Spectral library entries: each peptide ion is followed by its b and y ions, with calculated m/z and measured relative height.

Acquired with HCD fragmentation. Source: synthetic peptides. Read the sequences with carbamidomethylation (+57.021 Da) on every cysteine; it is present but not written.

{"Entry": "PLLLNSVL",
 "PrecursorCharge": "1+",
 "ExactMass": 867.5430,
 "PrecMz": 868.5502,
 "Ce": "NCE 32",
 "ions": [[211.144,60,"b2"],[324.228,100,"b3"],[437.312,30,"b4"],[551.355,11,"b5"],[638.387,15,"b6"],[737.456,6,"b7"]]}

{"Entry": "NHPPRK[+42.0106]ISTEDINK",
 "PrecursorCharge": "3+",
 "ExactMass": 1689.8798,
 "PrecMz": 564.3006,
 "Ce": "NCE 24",
 "ions": [[147.113,2,"y1"],[252.109,28,"b2"],[261.156,2,"y2"],[374.240,3,"y3"],[659.331,10,"b11^2"],[671.870,3,"y11^2"],[715.873,5,"b12^2"],[720.396,100,"y12^2"],[772.894,4,"b13^2"],[806.389,1,"y7"]]}

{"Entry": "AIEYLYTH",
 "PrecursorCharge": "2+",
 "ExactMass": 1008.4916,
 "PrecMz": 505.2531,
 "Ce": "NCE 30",
 "ions": [[156.077,82,"y1"],[185.128,100,"b2"],[257.124,96,"y2"],[267.140,7,"y4^2"],[314.171,23,"b3"],[348.671,2,"y5^2"],[420.188,80,"y3"],[477.234,6,"b4"],[533.272,44,"y4"],[696.335,65,"y5"],[825.378,100,"y6"],[938.462,2,"y7"]]}

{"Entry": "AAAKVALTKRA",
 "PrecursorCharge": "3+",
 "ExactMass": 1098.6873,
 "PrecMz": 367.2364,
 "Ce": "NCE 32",
 "ions": [[143.081,25,"b2"],[246.156,8,"y2"],[294.695,5,"y5^2"],[330.214,6,"y6^2"],[342.214,7,"b4"],[374.251,26,"y3"],[379.748,15,"y7^2"],[441.282,11,"b5"],[443.795,18,"y8^2"],[475.299,57,"y4"],[479.314,17,"y9^2"],[512.319,11,"b6"],[514.832,11,"y10^2"],[588.383,45,"y5"],[659.420,100,"y6"],[758.488,74,"y7"]]}

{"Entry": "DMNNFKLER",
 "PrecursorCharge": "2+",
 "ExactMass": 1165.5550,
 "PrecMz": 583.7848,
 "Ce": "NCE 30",
 "ions": [[175.119,26,"y1"],[247.075,32,"b2"],[304.162,29,"y2"],[361.118,28,"b3"],[403.730,19,"y6^2"],[417.246,59,"y3"],[460.751,25,"y7^2"],[526.271,9,"y8^2"],[545.341,2,"y4"],[692.409,2,"y5"],[750.324,3,"b6"],[806.452,72,"y6"],[920.495,100,"y7"]]}

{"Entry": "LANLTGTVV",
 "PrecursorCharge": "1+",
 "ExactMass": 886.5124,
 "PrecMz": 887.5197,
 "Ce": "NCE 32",
 "ions": [[185.128,14,"b2"],[217.155,7,"y2"],[299.171,100,"b3"],[375.224,5,"y4"],[412.255,28,"b4"],[513.303,25,"b5"],[570.325,8,"b6"],[671.372,13,"b7"],[770.441,14,"b8"]]}

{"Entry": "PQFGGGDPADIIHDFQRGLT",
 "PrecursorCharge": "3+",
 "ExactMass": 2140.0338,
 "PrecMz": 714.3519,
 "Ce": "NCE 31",
 "ions": [[120.066,6,"y1"],[226.119,100,"b2"],[373.187,19,"b3"],[430.208,3,"b4"],[446.272,5,"y4"],[487.246,20,"y8^2"],[543.788,7,"y9^2"],[574.331,3,"y5"],[600.330,10,"y10^2"],[653.315,3,"b13^2"],[657.844,5,"y11^2"],[659.278,22,"b7"],[721.399,17,"y6"],[741.889,82,"y13^2"],[799.402,3,"y14^2"],[827.913,6,"y15^2"],[836.426,29,"y7"],[856.424,14,"y16^2"],[884.934,44,"y17^2"],[942.395,15,"b10"],[958.469,66,"y18^2"],[973.485,48,"y8"],[1055.479,5,"b11"],[1086.569,17,"y9"],[1199.653,9,"y10"],[1314.680,3,"y11"],[1482.770,7,"y13"]]}

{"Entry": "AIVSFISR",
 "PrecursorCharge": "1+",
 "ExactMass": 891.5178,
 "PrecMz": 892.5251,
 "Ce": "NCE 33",
 "ions": [[175.119,100,"y1"],[185.128,37,"b2"],[262.151,24,"y2"],[284.197,38,"b3"],[371.229,43,"b4"],[375.235,12,"y3"],[518.297,39,"b5"],[609.336,17,"y5"],[631.381,17,"b6"]]}

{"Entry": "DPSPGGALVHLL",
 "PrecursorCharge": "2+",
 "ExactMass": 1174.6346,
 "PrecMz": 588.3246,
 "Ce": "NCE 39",
 "ions": [[132.102,4,"y1"],[213.087,100,"b2"],[245.186,18,"y2"],[300.119,72,"b3"],[382.245,91,"y3"],[397.172,1,"b4"],[438.769,32,"y9^2"],[466.235,2,"b10^2"],[481.313,16,"y4"],[582.252,2,"b7"],[594.397,6,"y5"],[665.434,2,"y6"],[695.336,4,"b8"],[722.456,9,"y7"],[779.477,23,"y8"],[794.404,5,"b9"],[876.530,26,"y9"],[963.562,4,"y10"]]}

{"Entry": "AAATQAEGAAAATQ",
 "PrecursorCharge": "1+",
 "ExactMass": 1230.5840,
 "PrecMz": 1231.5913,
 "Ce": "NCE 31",
 "ions": [[147.076,13,"y1"],[248.124,28,"y2"],[315.166,15,"b4"],[319.161,19,"y3"],[443.225,65,"b5"],[514.262,48,"b6"],[643.305,22,"b7"],[700.326,66,"b8"],[771.363,100,"b9"],[842.400,56,"b10"],[913.437,30,"b11"]]}